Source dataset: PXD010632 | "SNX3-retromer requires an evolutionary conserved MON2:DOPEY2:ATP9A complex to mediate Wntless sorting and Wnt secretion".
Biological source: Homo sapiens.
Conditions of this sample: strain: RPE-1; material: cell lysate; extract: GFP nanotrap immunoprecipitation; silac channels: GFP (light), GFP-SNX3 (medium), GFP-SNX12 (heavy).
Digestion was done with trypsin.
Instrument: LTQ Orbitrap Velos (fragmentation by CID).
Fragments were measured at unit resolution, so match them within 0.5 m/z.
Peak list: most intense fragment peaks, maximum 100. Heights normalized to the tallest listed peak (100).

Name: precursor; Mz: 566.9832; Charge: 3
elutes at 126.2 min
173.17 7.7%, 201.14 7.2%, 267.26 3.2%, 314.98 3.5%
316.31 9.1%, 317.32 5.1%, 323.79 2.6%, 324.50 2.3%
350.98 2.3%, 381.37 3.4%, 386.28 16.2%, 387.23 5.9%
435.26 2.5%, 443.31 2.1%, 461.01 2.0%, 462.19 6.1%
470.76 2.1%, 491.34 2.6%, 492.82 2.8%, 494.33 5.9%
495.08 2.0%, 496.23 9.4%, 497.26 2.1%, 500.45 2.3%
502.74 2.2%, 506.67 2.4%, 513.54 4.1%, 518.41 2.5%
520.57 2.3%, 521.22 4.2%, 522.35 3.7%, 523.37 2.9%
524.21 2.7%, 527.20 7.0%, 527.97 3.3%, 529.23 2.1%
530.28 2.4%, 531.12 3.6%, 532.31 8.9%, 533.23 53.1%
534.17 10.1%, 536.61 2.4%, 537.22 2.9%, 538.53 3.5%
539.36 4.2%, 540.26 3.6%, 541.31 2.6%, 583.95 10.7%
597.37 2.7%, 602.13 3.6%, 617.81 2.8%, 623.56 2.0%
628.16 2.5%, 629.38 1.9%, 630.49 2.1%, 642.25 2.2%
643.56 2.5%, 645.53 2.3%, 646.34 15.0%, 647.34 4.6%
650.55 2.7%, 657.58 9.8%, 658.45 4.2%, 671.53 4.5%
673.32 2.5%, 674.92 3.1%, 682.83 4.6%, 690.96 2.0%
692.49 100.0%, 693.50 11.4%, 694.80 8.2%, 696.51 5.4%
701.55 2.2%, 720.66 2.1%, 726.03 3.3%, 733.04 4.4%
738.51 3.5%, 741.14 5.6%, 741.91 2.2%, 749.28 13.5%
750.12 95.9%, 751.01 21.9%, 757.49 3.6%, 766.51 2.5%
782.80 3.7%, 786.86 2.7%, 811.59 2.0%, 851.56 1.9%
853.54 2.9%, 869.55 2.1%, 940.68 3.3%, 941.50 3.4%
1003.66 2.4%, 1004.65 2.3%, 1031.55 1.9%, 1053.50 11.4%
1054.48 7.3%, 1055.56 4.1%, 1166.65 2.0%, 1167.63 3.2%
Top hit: SLDPFK[Label:13C(6)15N(2)]PFIIFSNR[Label:13C(6)15N(4)] - 99%
Matched intensity: 56% | Backbone bonds with an ion: 6 of 13 | Precursor neutral mass: 1697.928 Da | Residues the ladder does not order: S1-L2, P4-K6, P7-I9, S12-R14
Ion assignments: 173.17 [a2], 201.14 [b2], 316.31 [b3], 386.28 [y3], 387.23 [y3 M+1], 532.31 [a5 or y13-H2O³⁺], 533.23 [y4], 534.17 [y4 M+1], 583.95 [b10²⁺], 646.34 [y5], 647.34 [y5 M+1], 657.58 [b11²⁺], 692.49 [y11²⁺], 696.51 [b6], 750.12 [y12²⁺], 1003.66 [y8], 1053.50 [b9], 1054.48 [b9 M+1], 1166.65 [b10]